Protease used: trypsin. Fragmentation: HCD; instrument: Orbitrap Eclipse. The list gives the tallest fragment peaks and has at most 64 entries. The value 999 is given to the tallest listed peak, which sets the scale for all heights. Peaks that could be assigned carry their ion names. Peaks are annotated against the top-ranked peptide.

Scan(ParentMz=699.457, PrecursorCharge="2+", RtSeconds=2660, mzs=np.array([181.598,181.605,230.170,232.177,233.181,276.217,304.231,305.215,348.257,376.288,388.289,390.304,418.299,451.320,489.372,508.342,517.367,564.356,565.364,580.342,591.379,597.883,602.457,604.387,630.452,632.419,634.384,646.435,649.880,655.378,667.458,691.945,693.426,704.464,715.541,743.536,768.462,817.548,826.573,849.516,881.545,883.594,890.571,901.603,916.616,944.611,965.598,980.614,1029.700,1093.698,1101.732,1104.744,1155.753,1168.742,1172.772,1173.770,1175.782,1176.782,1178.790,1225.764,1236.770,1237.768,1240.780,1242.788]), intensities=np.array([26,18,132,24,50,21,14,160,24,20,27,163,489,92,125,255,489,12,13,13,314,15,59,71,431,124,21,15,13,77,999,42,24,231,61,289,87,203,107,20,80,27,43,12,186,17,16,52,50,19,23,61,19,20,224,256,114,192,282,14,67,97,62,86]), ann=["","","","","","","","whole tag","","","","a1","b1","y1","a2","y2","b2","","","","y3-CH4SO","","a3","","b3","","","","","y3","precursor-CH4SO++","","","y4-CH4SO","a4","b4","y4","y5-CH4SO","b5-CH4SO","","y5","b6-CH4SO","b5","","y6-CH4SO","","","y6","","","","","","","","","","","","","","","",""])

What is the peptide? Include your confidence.
- [+304.2071]-LVLLM[+15.9949]GK[+304.2071] (99%)

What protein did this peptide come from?
Profilin-1 (Pfn1, P62962), residues 110 to 116.